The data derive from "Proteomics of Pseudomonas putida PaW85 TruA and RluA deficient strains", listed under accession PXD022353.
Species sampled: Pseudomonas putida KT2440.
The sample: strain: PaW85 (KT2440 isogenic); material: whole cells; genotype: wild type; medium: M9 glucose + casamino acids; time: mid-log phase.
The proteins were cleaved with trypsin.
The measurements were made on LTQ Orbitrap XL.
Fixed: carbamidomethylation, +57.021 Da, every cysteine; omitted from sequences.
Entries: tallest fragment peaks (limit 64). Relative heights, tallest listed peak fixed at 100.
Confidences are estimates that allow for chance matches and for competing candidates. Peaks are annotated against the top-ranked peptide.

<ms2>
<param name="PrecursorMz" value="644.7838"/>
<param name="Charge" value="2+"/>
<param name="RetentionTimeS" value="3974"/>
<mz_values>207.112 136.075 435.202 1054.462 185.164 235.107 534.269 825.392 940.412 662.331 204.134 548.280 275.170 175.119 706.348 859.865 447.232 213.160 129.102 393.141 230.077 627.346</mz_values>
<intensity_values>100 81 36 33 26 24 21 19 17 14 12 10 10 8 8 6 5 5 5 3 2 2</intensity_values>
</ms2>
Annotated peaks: 204.134 (y2 +GK); 275.170 (y3 +A); 435.202 (y4 +C); 534.269 (y5 +V); 662.331 (y6 +Q); 825.392 (y7 +Y); 940.412 (y8 +D); 1054.462 (y9 +N); 235.107 (b2 +AY); 129.102 (y1-H2O); 207.112 (a2); 230.077 (int(ND)); 393.141 (int(YND)); 136.075 (immonium Y)
Plausible peptides:
1. AYNDYQVCAGK, probability 0.99
PTMs: only the fixed ones; Calculated mass: 1287.5554 Da; Error: -1.8 ppm; Share of listed intensity explained: 84%; Bonds covered: 8 of 10; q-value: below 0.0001; Protein: Outer membrane protein, OmpA family (PP_1087, Q88NW6); Protein positions: 157-167; Protein's organism: Pseudomonas putida; Observed mass: 1287.553 Da